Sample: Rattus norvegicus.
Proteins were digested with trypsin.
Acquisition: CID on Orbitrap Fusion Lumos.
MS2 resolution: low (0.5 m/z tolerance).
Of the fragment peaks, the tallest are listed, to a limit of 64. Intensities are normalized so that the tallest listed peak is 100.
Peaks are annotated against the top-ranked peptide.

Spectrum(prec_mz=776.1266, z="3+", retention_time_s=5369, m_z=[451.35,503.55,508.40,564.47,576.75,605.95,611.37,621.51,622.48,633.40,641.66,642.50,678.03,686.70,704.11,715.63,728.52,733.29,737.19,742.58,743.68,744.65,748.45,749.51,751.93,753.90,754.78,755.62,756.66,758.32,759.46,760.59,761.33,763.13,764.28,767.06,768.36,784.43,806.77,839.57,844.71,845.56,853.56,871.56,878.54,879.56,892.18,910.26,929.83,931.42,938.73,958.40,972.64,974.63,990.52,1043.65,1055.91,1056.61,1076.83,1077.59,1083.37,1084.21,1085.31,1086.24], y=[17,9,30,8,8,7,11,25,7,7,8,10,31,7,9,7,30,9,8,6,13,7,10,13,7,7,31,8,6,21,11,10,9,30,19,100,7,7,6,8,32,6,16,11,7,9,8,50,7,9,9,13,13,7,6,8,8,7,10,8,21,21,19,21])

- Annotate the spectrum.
  - y1, 451.35
- y2, 508.40
- y3, 621.51
- y4, 784.43
- y5, 871.56
- y6, 972.64
- y7, 1043.65
- b6++, 642.50
- b7++, 678.03
- b8++, 728.52
- b11++, 910.26
- b12++, 938.73
- b6-H2O++, 633.40
- b9-H2O++, 763.13
- b10-H2O++, 844.71
- b10++ or y5-H2O, 853.56

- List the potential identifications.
  (tmtpro)-K(tmtpro)NLTSMATSYLGK(tmtpro)
ID confidence: near certain, 99%
Competing matches: none

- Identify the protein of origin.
  Golgi apparatus membrane protein TVP23 homolog (Tvp23b, A6HFC9), residues 180 to 192; it is shared, with other genes numbering 2.